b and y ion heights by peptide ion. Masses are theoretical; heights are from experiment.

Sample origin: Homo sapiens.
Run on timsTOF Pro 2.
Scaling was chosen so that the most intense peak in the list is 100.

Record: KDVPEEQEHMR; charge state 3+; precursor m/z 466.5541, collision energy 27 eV
mz:306.16 ab:32 y2
mz:443.22 ab:18 y3
mz:528.23 ab:52 y8++
mz:546.75 ab:53 b9++
mz:569.29 ab:38 b5
mz:572.26 ab:30 y4
mz:577.77 ab:100 y9++
mz:700.32 ab:49 y5
mz:829.36 ab:31 y6
mz:1055.46 ab:53 y8

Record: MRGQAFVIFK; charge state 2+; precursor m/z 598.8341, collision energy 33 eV
mz:294.18 ab:72 y2
mz:407.27 ab:79 y3
mz:473.23 ab:41 b4
mz:544.27 ab:100 b5
mz:653.40 ab:58 y5
mz:691.33 ab:88 b6
mz:790.40 ab:97 b7
mz:903.49 ab:95 b8
mz:909.52 ab:61 y8
mz:1050.56 ab:91 b9

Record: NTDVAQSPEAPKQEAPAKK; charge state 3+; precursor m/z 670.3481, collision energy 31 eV
mz:331.12 ab:39 b3
mz:430.19 ab:82 b4
mz:443.30 ab:89 y4
mz:501.23 ab:74 b5
mz:629.29 ab:56 b6
mz:647.36 ab:70 y12++
mz:690.88 ab:84 y13++
mz:716.32 ab:45 b7
mz:754.91 ab:98 y14++
mz:790.43 ab:100 y15++
mz:897.47 ab:87 y17++
mz:948.00 ab:94 y18++
mz:996.58 ab:56 y9

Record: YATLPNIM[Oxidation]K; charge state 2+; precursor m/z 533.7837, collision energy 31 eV
mz:235.11 ab:38 b2
mz:294.15 ab:40 y2
mz:336.16 ab:100 b3
mz:449.24 ab:56 b4
mz:618.33 ab:60 y5
mz:731.41 ab:31 y6
mz:832.46 ab:51 y7
mz:903.50 ab:46 y8